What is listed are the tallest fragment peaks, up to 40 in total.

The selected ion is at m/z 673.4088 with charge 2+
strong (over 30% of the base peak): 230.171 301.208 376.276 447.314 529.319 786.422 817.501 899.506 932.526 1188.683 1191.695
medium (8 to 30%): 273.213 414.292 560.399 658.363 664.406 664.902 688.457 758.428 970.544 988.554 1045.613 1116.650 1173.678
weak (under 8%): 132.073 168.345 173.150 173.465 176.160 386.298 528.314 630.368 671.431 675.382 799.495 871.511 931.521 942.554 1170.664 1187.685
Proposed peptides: {"[+229.1629]-ALDEQLAK[+229.1629]": 0.99}
Mods: a TMT 6/10/11-plex tag on the N-terminus and a TMT 6/10/11-plex tag on K8; Calculated mass: 1344.8019 Da; Backbone bonds with an ion: 7 of 7; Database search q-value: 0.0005; Neutral mass: 1344.803 Da
Assignments:
230.171	tag ion
273.213	a1+
301.208	b1+
376.276	y1+
386.298	a2+
414.292	b2+
447.314	y2+
529.319	b3+
560.399	y3+
630.368	a4+
658.363	b4+
664.406	prec-H2O++
664.902	prec-NH3++
671.431	y4-NH3+
688.457	y4+
758.428	a5+
786.422	b5+
799.495	y5-H2O+
817.501	y5+
871.511	a6+
899.506	b6+
932.526	y6+
942.554	a7+
970.544	b7+
1045.613	y7+

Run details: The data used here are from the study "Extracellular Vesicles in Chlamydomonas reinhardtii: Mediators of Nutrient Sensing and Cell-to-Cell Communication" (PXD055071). Source species: Chlamydomonas reinhardtii. Experimental condition: material: extracellular vesicles from culture medium. Digestion of the proteins employed trypsin. Recorded with HCD fragmentation (instrument: Orbitrap Fusion).